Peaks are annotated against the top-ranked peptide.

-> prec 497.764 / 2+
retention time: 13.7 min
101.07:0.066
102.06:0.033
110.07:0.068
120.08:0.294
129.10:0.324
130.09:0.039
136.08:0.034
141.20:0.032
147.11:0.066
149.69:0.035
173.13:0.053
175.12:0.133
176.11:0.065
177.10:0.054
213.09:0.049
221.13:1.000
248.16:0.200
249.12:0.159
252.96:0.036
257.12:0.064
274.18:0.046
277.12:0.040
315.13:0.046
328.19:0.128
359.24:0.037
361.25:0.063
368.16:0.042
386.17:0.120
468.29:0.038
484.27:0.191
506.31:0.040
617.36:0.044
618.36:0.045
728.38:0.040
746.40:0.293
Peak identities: imm E = 102.06, imm F = 120.08, y1-H2O = 129.10, y1-NH3 = 130.09, y1 = 147.11, a2 = 221.13, y2 = 248.16, b2 = 249.12, internal NAA = 257.12, internal FE = 277.12, internal ENA = 315.13, y3 = 361.25, internal ENAA = 386.17, y6 = 617.36, y7 = 746.40
Sequence: TFENAAITK
Confidence in the match: 99%
Could also be: none
PTMs: none; Backbone bonds with an ion: 5 of 8; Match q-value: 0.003; From protein: 60S ribosomal protein L4, putative (AFUA_5G03020, Q4WEH4); Position in protein: 157-165; Measured neutral mass: 993.513 Da; Residues the ladder does not order: T1-F2, N4-A6

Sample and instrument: Protease used: trypsin. Measured on Q Exactive.